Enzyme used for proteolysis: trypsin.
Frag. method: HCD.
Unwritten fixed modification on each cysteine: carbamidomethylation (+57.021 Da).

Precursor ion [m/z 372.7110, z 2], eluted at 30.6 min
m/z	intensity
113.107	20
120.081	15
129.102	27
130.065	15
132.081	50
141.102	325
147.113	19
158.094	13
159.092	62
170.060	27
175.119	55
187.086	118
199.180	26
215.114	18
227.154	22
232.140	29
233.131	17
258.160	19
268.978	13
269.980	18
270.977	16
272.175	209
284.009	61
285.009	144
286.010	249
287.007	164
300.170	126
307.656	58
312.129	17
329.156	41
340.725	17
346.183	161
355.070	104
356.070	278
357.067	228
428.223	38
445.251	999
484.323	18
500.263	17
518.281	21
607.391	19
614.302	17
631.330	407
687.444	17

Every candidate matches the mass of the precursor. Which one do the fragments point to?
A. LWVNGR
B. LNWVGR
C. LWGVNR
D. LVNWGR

Option: A; peptide: LWVNGR. Matched ions (b and y): 6 for A, 3 for B, 4 for C and 3 for D.

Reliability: very high, 99%
Peak assignments: y1-NH3+ at 158.09, Imm-W at 159.09, y1+ at 175.12, y2-NH3+ at 215.11, y2+ at 232.14, a2+ at 272.18, b2+ at 300.17, y5-NH3++ at 307.66, y3-NH3+ at 329.16, y3+ at 346.18, y4-NH3+ at 428.22, y4+ at 445.25, y5-NH3+ at 614.30, y5+ at 631.33